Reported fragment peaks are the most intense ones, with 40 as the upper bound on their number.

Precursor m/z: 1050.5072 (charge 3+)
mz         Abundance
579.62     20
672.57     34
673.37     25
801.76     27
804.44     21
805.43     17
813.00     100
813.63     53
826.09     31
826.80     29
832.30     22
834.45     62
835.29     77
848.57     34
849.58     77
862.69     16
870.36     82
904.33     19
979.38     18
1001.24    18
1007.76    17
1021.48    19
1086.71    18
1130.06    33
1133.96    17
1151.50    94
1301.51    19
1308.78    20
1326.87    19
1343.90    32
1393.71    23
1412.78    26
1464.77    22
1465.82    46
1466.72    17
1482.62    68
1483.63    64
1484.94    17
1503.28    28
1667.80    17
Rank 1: YGQDATNVGDEGGFAPNIQENK(carb)EGLELLK [tentative]
Measured neutral mass: 3148.500 Da
Peak annotations:
mz,ion
672.57,y6
801.76,y7
834.45,y14^2
849.58,b8
870.36,y15^2
904.33,b18^2
1021.48,b10
1086.71,y9
1151.50,y21^2
1326.87,y11-17
1343.90,y11
1393.71,b14-18
1464.77,b15-18
1482.62,b15
1483.63,b15 isotope
1484.94,y28-18^2
1667.80,y14

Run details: Species listed for the study: Triticum aestivum and [Pennisetum] glaucum subsp. monodii. Experimental condition: extract: total protein, SDS-PAGE pre-fractionated, in-gel tryptic digest. The protein sample was treated with trypsin for digestion. Instrument = LTQ Orbitrap Elite; fragmentation = CID. MS2 resolution: low (0.5 m/z tolerance).